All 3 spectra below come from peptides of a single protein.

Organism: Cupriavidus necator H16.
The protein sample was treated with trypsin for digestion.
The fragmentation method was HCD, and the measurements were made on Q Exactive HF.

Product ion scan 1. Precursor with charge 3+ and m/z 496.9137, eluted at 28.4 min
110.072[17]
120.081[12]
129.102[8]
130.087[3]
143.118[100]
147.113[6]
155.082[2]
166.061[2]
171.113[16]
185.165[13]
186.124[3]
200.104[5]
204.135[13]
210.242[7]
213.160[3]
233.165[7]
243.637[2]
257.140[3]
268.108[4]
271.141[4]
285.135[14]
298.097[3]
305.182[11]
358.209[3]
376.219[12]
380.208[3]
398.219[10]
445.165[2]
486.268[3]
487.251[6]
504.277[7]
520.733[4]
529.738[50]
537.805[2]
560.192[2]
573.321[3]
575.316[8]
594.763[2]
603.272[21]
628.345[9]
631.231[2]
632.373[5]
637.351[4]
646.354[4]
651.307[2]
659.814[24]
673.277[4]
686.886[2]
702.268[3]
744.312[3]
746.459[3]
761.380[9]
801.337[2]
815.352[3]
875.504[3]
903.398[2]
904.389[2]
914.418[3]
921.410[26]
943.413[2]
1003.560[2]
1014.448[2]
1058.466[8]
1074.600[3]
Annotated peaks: y1 = 147.113, y2 = 204.135, y3 = 305.182, y4 = 376.219, y5 = 504.277, y6 = 575.316, y7 = 646.354, y8 = 761.380, y9 = 921.410, y10 = 1058.466, y10++ = 529.738, y11++ = 603.272, y12++ = 659.814, b2 = 171.113, b8 = 914.418, y1-H2O = 129.102, y1-NH3 = 130.087, y2-H2O = 186.124, y4-H2O = 358.209, y5-H2O = 486.268, y5-NH3 = 487.251, y5-H2O++ = 243.637, y7-H2O = 628.345, y9-H2O = 903.398, y9-NH3 = 904.389, y10-H2O++ = 520.733, y11-NH3++ = 594.763, y12-NH3++ = 651.307, a2 = 143.118, internal-AQ = 200.104, internal-FH-CO = 257.140, internal-AAQ = 271.141, internal-FH = 285.135, internal-HC(cam) = 298.097, internal-IFH = 398.219, internal-FHC(cam) = 445.165, internal-FHC(cam)D = 560.192, imm. H = 110.072, imm. F = 120.081
Possible peptides:
1. GIIFHC(cam)DAAQATGK: 99%

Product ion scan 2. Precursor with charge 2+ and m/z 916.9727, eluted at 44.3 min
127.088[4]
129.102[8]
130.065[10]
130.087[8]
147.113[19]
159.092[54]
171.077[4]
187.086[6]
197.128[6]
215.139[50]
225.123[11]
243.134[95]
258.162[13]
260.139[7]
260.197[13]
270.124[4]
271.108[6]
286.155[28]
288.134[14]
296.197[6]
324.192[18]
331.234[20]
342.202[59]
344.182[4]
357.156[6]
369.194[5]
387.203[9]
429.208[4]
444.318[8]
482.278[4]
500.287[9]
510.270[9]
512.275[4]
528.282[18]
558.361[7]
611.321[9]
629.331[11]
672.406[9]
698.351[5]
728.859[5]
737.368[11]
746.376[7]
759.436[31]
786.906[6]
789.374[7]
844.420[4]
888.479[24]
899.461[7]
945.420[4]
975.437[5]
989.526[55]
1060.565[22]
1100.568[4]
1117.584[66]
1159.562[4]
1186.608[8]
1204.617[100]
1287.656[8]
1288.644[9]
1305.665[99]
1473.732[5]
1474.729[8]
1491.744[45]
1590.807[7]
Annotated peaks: y1 = 147.113, y2 = 260.197, y3 = 331.234, y4 = 444.318, y5 = 558.361, y6 = 672.406, y7 = 759.436, y8 = 888.479, y9 = 989.526, y10 = 1060.565, y11 = 1117.584, y12 = 1204.617, y13 = 1305.665, y14 = 1491.744, y14++ = 746.376, y15 = 1590.807, b2 = 243.134, b3 = 342.202, b4 = 528.282, b5 = 629.331, b8 = 844.420, y1-H2O = 129.102, y1-NH3 = 130.087, y11-NH3 = 1100.568, y12-H2O = 1186.608, y13-H2O = 1287.656, y13-NH3 = 1288.644, y14-H2O = 1473.732, y14-NH3 = 1474.729, y14-H2O++ = 737.368, y15-H2O++ = 786.906, b2-H2O = 225.123, b3-H2O = 324.192, b4-H2O = 510.270, b5-H2O = 611.321, b6-H2O = 698.351, a2 = 215.139, a4 = 500.287, internal-VW-CO = 258.162, internal-WT-CO = 260.139, internal-WT-H2O = 270.124, internal-VW = 286.155, internal-WT = 288.134, internal-VWT-H2O = 369.194, internal-VWT = 387.203, internal-SNNL = 429.208, imm. W = 159.092
Possible peptides:
1. EIVWTSGATESNNLAIK: 99%

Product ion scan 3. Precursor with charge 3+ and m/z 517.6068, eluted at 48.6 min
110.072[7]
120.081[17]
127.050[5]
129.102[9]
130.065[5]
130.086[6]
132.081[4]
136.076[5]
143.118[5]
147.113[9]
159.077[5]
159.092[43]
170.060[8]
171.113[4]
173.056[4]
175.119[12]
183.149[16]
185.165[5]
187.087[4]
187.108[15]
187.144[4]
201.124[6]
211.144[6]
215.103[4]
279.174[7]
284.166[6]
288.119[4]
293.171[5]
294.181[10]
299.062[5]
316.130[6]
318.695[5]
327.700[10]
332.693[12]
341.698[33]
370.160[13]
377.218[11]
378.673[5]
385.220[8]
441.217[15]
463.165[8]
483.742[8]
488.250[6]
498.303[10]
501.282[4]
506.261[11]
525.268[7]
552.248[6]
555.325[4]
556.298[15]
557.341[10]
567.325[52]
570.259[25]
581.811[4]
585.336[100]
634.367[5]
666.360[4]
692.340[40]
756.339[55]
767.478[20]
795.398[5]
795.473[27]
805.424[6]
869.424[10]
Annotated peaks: y1 = 147.113, y2 = 294.181, y3 = 441.217, y4 = 570.259, y5 = 756.339, y5++ = 378.673, y6 = 869.424, y7++ = 483.742, b3 = 385.220, b4 = 498.303, b5 = 585.336, b5++ = 293.171, b6++ = 341.698, b7 = 795.473, y1-H2O = 129.102, y1-NH3 = 130.086, y3-CH4SO = 377.218, y4-CH4SO = 506.261, y4-H2O = 552.248, y5-CH4SO = 692.340, y5-NH3++ = 370.160, y6-CH4SO = 805.424, b5-H2O = 567.325, b5-H2O++ = 284.166, b6-H2O++ = 332.693, a5 = 557.341, a7 = 767.478, internal-PL-CO = 183.149, internal-LS = 201.124, internal-PL = 211.144, internal-WE = 316.130, internal-WEM(ox) = 463.165, imm. F = 120.081, imm. W = 159.092
Possible peptides:
1. LRDLSPLWEM(ox)FK: 99%

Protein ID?
Cysteine desulfurase IscS (iscS, Q0KCH2).

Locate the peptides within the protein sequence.
EIVWTSGATESNNLAIK (69-85), GIIFHCDAAQATGK (175-188), LRDLSPLWEMFK (381-392).

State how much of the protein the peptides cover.
They account for 43 of the protein's 405 residues (11%).